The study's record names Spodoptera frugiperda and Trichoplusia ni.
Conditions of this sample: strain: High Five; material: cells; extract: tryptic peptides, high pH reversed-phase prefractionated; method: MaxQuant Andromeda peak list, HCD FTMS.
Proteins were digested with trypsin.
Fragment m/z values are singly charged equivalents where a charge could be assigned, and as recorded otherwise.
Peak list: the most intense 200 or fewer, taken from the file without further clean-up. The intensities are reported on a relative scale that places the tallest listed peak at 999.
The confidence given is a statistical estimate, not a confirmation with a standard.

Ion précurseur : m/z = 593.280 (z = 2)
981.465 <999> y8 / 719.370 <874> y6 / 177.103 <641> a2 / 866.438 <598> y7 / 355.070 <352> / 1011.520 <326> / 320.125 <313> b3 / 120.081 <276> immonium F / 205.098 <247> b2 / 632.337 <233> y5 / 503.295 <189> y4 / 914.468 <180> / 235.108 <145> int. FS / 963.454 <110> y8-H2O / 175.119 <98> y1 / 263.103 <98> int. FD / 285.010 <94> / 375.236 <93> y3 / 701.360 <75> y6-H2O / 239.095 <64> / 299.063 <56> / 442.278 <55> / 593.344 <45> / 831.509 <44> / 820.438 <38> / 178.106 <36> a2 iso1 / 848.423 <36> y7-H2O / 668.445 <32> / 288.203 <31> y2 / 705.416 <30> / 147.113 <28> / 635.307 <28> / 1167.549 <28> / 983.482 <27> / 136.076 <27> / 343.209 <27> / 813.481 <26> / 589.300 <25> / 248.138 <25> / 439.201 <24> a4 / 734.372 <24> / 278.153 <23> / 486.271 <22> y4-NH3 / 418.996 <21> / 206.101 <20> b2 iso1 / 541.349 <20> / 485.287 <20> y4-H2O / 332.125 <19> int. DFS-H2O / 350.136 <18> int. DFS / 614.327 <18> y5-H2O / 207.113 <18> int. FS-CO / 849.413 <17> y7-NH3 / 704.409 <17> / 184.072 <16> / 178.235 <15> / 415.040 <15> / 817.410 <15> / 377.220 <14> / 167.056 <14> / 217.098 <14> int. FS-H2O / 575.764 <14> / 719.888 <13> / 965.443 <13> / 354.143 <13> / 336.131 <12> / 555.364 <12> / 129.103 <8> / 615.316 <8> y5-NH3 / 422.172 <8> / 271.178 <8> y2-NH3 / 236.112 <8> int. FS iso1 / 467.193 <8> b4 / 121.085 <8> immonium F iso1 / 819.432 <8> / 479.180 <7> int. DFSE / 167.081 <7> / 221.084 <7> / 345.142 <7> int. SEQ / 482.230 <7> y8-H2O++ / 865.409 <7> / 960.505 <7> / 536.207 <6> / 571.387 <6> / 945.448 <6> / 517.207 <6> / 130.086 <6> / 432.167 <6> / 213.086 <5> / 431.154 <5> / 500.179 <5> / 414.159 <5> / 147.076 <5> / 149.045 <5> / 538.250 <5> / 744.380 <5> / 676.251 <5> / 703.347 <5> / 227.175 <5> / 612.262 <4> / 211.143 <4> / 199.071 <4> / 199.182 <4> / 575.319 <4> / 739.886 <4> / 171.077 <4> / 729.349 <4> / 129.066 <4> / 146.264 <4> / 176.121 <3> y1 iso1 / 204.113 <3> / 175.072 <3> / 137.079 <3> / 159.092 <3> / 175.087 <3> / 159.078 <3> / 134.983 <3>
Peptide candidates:
1) GFDFSEQSIR, probability 0.99
Mods: none
Explained intensity: 72%
Bond coverage: 8 of 9
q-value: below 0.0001
Species: Trichoplusia ni
Neutral mass: 1184.545 Da